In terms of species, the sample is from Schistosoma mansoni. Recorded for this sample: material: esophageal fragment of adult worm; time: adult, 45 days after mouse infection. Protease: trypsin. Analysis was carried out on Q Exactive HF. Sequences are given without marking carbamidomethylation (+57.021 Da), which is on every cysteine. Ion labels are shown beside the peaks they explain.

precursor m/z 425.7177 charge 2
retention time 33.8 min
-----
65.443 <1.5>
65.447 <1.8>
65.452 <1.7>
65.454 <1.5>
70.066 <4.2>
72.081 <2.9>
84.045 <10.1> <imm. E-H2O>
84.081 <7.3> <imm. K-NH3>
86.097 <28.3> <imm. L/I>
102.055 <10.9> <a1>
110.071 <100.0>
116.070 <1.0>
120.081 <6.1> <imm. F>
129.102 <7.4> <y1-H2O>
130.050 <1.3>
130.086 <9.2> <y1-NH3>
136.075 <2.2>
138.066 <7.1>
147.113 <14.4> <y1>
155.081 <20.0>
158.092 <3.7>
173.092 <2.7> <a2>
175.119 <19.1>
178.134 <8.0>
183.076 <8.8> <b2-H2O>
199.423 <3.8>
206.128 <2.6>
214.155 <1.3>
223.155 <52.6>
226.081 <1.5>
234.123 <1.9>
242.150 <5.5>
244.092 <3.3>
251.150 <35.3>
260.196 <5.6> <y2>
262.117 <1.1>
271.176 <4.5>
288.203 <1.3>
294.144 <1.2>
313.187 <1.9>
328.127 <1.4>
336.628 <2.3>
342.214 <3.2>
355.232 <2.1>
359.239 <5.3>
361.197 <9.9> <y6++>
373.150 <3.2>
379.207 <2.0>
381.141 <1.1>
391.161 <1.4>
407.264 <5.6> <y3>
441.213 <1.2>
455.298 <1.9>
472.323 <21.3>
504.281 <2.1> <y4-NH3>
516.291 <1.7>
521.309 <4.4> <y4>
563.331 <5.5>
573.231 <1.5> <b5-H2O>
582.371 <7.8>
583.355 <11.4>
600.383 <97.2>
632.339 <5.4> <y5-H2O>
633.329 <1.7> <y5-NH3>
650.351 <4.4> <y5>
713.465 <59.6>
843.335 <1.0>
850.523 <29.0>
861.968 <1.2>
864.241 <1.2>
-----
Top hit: EAENFLK (prob. 99%)
Mods: none; Precursor error: -2.8 ppm; Share of listed intensity explained: 21%; Cleavages seen: 6 of 6; Neutral mass: 849.421 Da; Residues whose order the peaks leave open: none